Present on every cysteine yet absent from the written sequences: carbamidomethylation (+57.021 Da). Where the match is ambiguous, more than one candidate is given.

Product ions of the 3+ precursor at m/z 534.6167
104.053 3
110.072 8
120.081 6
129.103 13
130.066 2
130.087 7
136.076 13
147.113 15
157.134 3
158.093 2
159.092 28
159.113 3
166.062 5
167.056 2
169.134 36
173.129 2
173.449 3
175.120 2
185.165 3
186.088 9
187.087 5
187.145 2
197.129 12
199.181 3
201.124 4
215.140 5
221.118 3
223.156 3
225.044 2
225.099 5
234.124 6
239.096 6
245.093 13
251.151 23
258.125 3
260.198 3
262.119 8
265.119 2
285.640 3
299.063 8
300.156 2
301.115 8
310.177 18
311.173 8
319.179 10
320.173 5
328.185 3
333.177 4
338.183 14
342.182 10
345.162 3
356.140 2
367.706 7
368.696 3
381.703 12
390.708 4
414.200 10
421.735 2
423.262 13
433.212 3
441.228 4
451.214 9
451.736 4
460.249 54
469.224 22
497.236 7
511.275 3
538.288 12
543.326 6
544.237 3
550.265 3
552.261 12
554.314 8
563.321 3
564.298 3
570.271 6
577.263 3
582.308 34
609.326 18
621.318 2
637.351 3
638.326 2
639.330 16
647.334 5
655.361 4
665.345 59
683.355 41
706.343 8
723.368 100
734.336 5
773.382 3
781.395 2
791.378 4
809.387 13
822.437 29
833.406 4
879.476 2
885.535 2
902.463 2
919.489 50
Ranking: {"IHSMLTPVNADLYK": "secure, 99%"}
Mods: none; Calculated monoisotopic mass: 1600.8283 Da; Error: -0.0 ppm; Share of listed intensity explained: 75%; Cleavages seen: 12 of 13; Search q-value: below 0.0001; Order taken from the database: I1-H2
Peak labels:
immonium M: 104.05
immonium H: 110.07
y(1)-18: 129.10
y(1)-17: 130.09
immonium Y: 136.08
y(1): 147.11
NA-28 internal: 158.09
PV-28 internal: 169.13
NA internal: 186.09
LT-28 internal: 187.15
PV internal: 197.13
LT internal: 215.14
a(2): 223.16
HS internal: 225.10
b(2): 251.15
ADL internal: 300.16
NAD internal: 301.12
y(2): 310.18
PVN internal: 311.17
b(3)-18: 320.17
b(6)-18^2: 333.18
b(3): 338.18
b(6)^2: 342.18
HSM internal: 356.14
b(7)-18^2: 381.70
b(7)^2: 390.71
NADL internal: 414.20
y(3): 423.26
SMLT internal: 433.21
a(4): 441.23
b(4)-18: 451.21
y(8)-17^2: 451.74
y(8)^2: 460.25
b(4): 469.22
PVNAD internal: 497.24
y(4): 538.29
a(5): 554.31
b(5)-18: 564.30
b(5): 582.31
y(5): 609.33
b(12)-17^2: 638.33
a(6): 655.36
b(6)-18: 665.35
b(6): 683.36
y(6)-17: 706.34
y(6): 723.37
y(7): 822.44
b(8): 879.48
y(8)-17: 902.46
y(8): 919.49

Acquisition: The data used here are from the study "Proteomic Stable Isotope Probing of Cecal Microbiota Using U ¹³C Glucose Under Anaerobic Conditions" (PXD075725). Sample conditions: organism: mouse cecal microbiota; treatment: 100% U-13C glucose labelling; medium: deoxygenated M9 medium with 0.3 g/L sodium thioglycolate; setting: anaerobic incubation. Proteins were digested with trypsin. Instrument used: Orbitrap Fusion Lumos. Fragmentation used: HCD.